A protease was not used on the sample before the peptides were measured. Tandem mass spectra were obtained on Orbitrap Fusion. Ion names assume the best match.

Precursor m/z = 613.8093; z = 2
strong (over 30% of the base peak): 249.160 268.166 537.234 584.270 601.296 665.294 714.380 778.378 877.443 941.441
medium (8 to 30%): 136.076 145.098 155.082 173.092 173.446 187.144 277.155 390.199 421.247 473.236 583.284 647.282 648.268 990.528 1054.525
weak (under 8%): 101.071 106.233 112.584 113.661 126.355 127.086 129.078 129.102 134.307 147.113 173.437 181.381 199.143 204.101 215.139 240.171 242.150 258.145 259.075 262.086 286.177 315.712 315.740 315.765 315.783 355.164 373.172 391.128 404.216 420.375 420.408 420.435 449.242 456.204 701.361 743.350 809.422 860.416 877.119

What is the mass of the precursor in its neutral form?
Computed: 1225.604 Da. Method: (m/z − 1.00728) × 2.

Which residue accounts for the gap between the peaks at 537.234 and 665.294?
The separation is 128.060, consistent with glutamine (Q) at residue mass 128.059.

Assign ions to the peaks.
147.113 y1 +K; 390.199 y3 +NE; 537.234 y4 +M[+15.9949]; 665.294 y5 +Q; 778.378 y6 +I; 941.441 y7 +Y; 1054.525 y8 +L; 173.092 b2 +AT; 286.177 b3 +L; 449.242 b4 +Y; 129.102 y1-H2O; 258.145 y2-H2O; 373.172 y3-NH3; 473.236 y4-CH4SO; 601.296 y5-CH4SO; 647.282 y5-H2O; 648.268 y5-NH3; 714.380 y6-CH4SO; 877.443 y7-CH4SO; 990.528 y8-CH4SO; 155.082 b2-H2O; 268.166 b3-H2O; 145.098 a2; 421.247 a4; 187.144 int(TL-CO); 215.139 int(TL); 242.150 int(IQ); 249.160 int(LY-CO); 262.086 int(M[+15.9949]N); 277.155 int(LY); 391.128 int(M[+15.9949]NE); 101.071 imm(Q); 136.076 imm(Y)

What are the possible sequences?
ATLYIQM[+15.9949]NEK
Confidence: firm, 99%
Could also be: -

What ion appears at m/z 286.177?
The m/z 286.177 peak is b3, meaning the first 3 residues (ATL), charge 1+.

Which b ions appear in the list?
b2, b3 and b4.